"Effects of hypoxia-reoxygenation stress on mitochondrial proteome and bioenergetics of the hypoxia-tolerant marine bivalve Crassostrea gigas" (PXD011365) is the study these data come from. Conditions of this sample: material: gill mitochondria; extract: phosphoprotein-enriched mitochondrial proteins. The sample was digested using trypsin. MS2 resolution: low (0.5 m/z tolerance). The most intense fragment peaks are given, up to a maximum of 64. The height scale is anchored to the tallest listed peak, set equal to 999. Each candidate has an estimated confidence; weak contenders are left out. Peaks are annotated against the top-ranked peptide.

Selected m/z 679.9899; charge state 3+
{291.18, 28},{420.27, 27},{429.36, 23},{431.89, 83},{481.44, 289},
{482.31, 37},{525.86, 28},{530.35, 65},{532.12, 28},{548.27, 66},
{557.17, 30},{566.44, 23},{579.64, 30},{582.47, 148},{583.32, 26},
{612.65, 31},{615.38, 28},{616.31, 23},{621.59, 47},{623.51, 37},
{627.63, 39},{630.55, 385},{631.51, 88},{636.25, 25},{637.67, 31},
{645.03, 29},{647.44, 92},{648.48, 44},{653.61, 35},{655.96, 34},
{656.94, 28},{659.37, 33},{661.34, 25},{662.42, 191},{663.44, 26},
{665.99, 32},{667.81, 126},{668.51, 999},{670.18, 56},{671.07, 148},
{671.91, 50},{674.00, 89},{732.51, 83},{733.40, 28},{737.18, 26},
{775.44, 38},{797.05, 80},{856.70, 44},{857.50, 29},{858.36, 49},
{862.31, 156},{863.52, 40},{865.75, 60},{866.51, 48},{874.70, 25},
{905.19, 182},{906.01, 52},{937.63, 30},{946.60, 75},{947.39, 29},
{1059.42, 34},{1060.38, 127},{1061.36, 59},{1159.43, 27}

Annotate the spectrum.
291.18: y3, 420.27: y4, 431.89: y8++, 481.44: y9++, 548.27: y5, 557.17: b5-H2O, 582.47: y11++, 647.44: y6, 648.48: y6 iso1, 668.51: y13++, 674.00: p-H2O+++, 732.51: y14++, 775.44: y7, 797.05: y15++, 858.36: b8-NH3, 862.31: y8, 905.19: y17++, 1060.38: b10-NH3, 1061.36: b10-NH3 iso1

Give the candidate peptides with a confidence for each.
QTSEEKGDSDVSQVKEGSK - near certain